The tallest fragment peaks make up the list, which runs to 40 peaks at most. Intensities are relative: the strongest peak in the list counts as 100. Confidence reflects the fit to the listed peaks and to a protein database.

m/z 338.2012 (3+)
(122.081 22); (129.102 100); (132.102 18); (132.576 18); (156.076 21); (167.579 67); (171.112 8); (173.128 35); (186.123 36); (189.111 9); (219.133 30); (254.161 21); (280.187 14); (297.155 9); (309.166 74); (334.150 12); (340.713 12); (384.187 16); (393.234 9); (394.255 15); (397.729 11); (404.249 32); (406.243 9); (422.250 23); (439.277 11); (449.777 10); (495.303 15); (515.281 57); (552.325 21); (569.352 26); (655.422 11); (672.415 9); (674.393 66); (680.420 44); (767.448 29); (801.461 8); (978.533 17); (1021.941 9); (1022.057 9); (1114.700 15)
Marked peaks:
y1 +L 132.102
y2 +S 219.133
y4 +GK 404.249
y8 2+ 449.777
b7 2+ 397.729
y5-NH3 515.281
Peptide call: NPRLQGKSL, 0.99
Mods: none | Molecular formula: C43H77N15O13 | Matched intensity: 16% | Bond coverage: 4 of 8 | Protein match: Rho GTPase-activating protein 32 (ARHGAP32, A7KAX9) | Residues: 1693-1701 | Species: Homo sapiens | Neutral mass: 1011.582 Da

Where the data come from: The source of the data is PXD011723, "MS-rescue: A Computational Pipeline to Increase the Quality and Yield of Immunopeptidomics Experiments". Sample species: Homo sapiens. No protease step here; the peptides were measured undigested. The mass spectrometer was Orbitrap Fusion Lumos.